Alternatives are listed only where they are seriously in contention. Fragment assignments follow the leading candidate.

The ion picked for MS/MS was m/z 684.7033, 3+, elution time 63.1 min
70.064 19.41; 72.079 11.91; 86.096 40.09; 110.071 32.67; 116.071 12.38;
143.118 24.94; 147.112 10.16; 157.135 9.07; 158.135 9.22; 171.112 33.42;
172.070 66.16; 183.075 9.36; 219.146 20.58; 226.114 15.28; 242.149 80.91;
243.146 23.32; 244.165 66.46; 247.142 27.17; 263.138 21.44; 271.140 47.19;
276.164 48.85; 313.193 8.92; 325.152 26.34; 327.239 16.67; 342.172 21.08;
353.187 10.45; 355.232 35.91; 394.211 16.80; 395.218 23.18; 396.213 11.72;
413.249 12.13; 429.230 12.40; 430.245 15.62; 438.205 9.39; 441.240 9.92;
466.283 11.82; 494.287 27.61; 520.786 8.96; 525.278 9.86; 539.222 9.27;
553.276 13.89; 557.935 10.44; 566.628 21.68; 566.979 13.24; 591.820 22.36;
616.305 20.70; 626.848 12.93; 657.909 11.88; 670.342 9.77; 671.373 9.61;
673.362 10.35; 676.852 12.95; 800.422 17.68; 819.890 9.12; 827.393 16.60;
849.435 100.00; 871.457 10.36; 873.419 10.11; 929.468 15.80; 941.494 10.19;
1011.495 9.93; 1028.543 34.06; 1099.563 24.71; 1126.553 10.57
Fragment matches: 276.164 y2 +TR, 616.305 y5 +PQD, 800.422 y7 +LA, 871.457 y8 +A, 849.435 y15^2, 941.494 y17^2 +AI, 171.112 b2 +GL, 242.149 b3 +A, 355.232 b4 +I, 626.848 b12^2, 143.118 a2, 327.239 a4, 70.064 imm P, 72.079 imm V, 86.096 imm L/I, 110.071 imm H
Peptide matches:
1. GLAIPEHNVHLALAPQDTR (confidence 0.80)
Neutral mass: 2051.088 Da

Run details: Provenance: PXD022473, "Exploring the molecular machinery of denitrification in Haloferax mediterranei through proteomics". The material is from Haloferax mediterranei ATCC 33500. Conditions of this sample: strain: R-4 (ATCC 33500); material: membrane fraction (detergent micelles); genotype: wild type; treatment: anaerobic with 50 mM nitrate (denitrifying); time: 6 days anaerobic incubation; medium: 20% salt water with 0.5% yeast extract; extract: Triton X-100 solubilised membrane proteins; method: reversed-phase peptide LC, positive ESI QTOF, Auto MS/MS. The proteins had been digested by trypsin. MS/MS fragmentation: CID.